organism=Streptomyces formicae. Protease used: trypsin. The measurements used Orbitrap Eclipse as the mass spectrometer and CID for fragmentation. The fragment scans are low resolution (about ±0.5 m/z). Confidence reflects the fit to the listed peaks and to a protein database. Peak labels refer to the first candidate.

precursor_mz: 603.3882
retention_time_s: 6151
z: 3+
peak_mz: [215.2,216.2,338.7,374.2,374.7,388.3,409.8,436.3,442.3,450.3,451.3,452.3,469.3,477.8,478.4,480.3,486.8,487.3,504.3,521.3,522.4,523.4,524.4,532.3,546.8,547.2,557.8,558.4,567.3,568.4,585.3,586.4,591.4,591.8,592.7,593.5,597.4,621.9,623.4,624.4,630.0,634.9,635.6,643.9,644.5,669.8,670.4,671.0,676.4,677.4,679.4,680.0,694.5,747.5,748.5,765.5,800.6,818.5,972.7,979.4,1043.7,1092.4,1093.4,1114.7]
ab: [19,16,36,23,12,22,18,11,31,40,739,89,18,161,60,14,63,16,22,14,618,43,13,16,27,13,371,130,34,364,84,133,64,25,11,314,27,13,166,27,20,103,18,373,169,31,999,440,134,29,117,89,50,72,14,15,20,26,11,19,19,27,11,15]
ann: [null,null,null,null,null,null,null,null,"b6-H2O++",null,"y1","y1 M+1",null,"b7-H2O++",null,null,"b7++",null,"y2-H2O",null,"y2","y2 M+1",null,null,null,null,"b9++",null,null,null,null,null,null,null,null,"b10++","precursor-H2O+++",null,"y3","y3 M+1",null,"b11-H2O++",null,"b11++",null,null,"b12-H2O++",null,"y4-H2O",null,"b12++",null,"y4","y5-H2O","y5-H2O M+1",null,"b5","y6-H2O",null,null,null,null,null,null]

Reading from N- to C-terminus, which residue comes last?
K (lysine).

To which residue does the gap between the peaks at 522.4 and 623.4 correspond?
The spacing of 101.0 matches threonine (T), whose residue mass is 101.0.

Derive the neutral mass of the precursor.
The expression (m/z − 1.00728) × 3 evaluates to 1807.143 Da.

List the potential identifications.
(+304.21)-VLGLLTAAAATAK(+304.21) (0.99)

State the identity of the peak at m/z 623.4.
The peak at m/z 623.4 is assigned to y3, which represents the last 3 residues (TAK), charge 1+.

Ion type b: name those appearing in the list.
b5, b7, b9, b10, b11 and b12.

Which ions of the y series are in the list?
y1, y2, y3 and y4.